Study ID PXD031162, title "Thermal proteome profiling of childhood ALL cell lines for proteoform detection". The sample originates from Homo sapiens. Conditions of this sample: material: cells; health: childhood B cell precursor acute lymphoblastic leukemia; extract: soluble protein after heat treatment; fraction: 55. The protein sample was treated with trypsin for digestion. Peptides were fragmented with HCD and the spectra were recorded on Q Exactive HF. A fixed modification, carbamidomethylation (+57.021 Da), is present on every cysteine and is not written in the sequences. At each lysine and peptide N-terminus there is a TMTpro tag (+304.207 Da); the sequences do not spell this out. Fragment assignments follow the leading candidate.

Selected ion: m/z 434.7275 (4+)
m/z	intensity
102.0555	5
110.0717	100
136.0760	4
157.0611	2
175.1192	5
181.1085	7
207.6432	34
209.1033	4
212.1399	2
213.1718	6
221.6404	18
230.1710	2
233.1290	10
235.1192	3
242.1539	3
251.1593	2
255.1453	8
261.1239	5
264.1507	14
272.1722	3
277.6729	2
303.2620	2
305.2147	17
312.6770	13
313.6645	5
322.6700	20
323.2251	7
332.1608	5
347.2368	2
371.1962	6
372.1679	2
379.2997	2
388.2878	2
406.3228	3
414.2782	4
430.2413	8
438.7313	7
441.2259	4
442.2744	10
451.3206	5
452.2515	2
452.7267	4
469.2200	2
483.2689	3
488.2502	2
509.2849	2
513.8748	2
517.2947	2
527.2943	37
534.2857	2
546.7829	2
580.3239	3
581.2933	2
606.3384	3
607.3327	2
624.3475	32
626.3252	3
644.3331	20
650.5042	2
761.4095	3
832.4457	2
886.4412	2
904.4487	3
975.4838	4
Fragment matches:
immonium H	110.0717
immonium Y	136.0760
y1	175.1192
int(AH-CO)	181.1085
int(AH)	209.1033
b1++	221.6404
int(PY-CO)	233.1290
int(HP)	235.1192
y2-NH3	255.1453
int(PY)	261.1239
y5++	264.1507
y2	272.1722
cleaved tag	305.2147
y6++	312.6770
b3-H2O++	313.6645
b3++	322.6700
int(PYA)	332.1608
b4++	371.1962
int(YAH)	372.1679
a1	414.2782
y4	430.2413
b1	442.2744
b5++	452.7267
int(PYAH)	469.2200
b6++	488.2502
y5-H2O	509.2849
y5	527.2943
y10++	546.7829
y6-H2O	606.3384
y6	624.3475
b3-H2O	626.3252
b3	644.3331
y7	761.4095
y8	832.4457
b5-H2O	886.4412
b5	904.4487
b6	975.4838
Proposed peptide: HSDPYAHPPGTPR
P(correct): 99%
Also possible: none in contention
Molecular formula: C71[13C]7H115N21[15N]2O22 | Calculated monoisotopic mass: 1734.8763 Da | Precursor error: +2.7 ppm | Explained intensity: 78% | Cleavages seen: 10 of 12 | Protein's organism: Homo sapiens | Neutral mass: 1734.881 Da